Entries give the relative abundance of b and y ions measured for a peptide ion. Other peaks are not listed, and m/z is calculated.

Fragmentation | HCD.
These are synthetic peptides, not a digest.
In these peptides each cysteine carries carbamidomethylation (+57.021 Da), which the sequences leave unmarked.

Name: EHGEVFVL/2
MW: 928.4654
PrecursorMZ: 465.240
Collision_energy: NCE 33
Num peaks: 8
132.102 949 y1
231.170 220 y2
267.109 400 b2
324.130 240 b3
453.173 480 b4
552.241 999 b5
699.310 959 b6
798.378 110 b7

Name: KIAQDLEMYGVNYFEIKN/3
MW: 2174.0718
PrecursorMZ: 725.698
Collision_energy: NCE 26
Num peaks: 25
133.061 578 y1
242.186 210 b2
261.156 946 y2
313.223 105 b3
374.240 315 y3
465.242 105 b8^2
503.282 263 y4
513.766 53 y8^2
556.309 210 b5
575.284 105 b10^2
623.809 210 y10^2
624.818 105 b11^2
650.351 421 y5
669.393 210 b6
681.840 105 b12^2
763.371 263 b13^2
798.436 946 b7
813.414 315 y6
927.457 789 y7
929.476 999 b8
1083.547 421 y9
1092.539 315 b9
1149.561 578 b10
1246.610 158 y10
1248.629 210 b11

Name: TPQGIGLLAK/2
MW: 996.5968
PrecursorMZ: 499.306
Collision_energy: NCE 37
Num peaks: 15
147.113 509 y1
199.108 230 b2
218.150 559 y2
327.166 30 b3
331.234 320 y3
384.188 60 b4
444.318 100 y4
448.782 629 y9^2
501.340 360 y5
554.293 40 b6
614.424 120 y6
667.377 50 b7
671.445 999 y7
799.504 360 y8
896.556 100 y9

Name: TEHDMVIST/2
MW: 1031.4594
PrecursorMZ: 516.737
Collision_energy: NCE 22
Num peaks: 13
120.066 270 y1
207.098 779 y2
231.098 10 b2
320.182 70 y3
357.150 20 b6^2
368.156 10 b3
413.692 60 b7^2
457.208 120 b8^2
483.183 30 b4
614.224 80 b5
713.292 599 b6
826.376 999 b7
913.408 210 b8

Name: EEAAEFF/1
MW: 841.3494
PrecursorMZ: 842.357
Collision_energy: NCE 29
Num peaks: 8
166.086 445 y1
259.092 445 b2
313.155 380 y2
330.130 825 b3
401.167 760 b4
442.197 109 y3
530.209 999 b5
677.278 271 b6

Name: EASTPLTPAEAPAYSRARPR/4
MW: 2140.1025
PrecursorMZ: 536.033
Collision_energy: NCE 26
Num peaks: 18
201.087 70 b2
288.119 20 b3
358.537 60 y9^3
382.216 40 y10^3
389.167 20 b4
481.260 529 y13^3
514.943 300 y14^3
537.302 220 y9^2
572.820 110 y10^2
584.988 729 y16^3
599.304 20 b6
618.671 50 y17^3
637.342 140 y11^2
672.860 110 y12^2
721.387 999 y13^2
771.910 300 y14^2
828.452 50 y15^2
876.979 30 y16^2

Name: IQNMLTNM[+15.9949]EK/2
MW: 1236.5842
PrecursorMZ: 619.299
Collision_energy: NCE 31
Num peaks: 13
147.113 290 y1
242.150 629 b2
276.155 50 y2
356.193 290 b3
423.191 130 y3
487.233 30 b4
537.234 150 y4
638.281 539 y5
751.365 490 y6
882.406 310 y7
962.443 80 b8
996.449 999 y8
1124.507 50 y9

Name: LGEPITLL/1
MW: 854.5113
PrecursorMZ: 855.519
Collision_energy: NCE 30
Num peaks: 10
132.102 50 y1
171.113 210 b2
245.186 60 y2
300.155 559 b3
346.234 250 y3
397.208 619 b4
510.292 470 b5
556.370 999 y5
611.340 529 b6
724.424 400 b7

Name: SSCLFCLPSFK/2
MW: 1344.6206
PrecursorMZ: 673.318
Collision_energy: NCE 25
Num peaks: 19
147.113 50 y1
175.071 60 b2
294.181 40 y2
335.102 290 b3
381.213 50 y3
448.186 160 b4
449.728 20 y7^2
478.266 659 y4
506.270 10 y8^2
586.286 440 y9^2
591.350 170 y5
595.254 70 b5
629.802 40 y10^2
751.381 529 y6
755.285 40 b6
868.369 50 b7
898.449 999 y7
1011.533 400 y8
1171.564 120 y9

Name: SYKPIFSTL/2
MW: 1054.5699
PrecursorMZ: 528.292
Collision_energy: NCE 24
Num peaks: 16
132.102 969 y1
233.150 999 y2
251.103 290 b2
320.182 230 y3
368.705 110 b6^2
379.198 130 b3
412.221 110 b7^2
462.745 140 b8^2
467.250 150 y4
589.334 480 b5
677.387 450 y6
736.403 949 b6
805.482 829 y7
823.435 959 b7
924.483 809 b8
968.545 20 y8

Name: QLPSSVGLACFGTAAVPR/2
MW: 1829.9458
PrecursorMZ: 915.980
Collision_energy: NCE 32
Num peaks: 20
175.119 40 y1
242.150 120 b2
272.172 290 y2
339.203 30 b3
371.240 70 y3
442.277 60 y4
513.314 110 y5
612.335 40 b6
614.362 40 y6
671.383 180 y7
795.409 260 y16^2
818.452 190 y8
978.483 440 y9
1049.520 599 y10
1162.604 220 y11
1219.625 999 y12
1318.694 200 y13
1405.726 140 y14
1492.758 100 y15
1589.810 619 y16

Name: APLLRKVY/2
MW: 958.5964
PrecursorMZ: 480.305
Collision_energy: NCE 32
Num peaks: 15
169.097 170 b2
182.081 140 y1
281.150 40 y2
282.181 40 b3
389.769 220 b7^2
396.261 60 y6^2
409.245 20 y3
444.787 999 y7^2
551.366 20 b5
565.346 90 y4
678.430 410 y5
679.461 220 b6
778.530 50 b7
791.514 579 y6
888.567 170 y7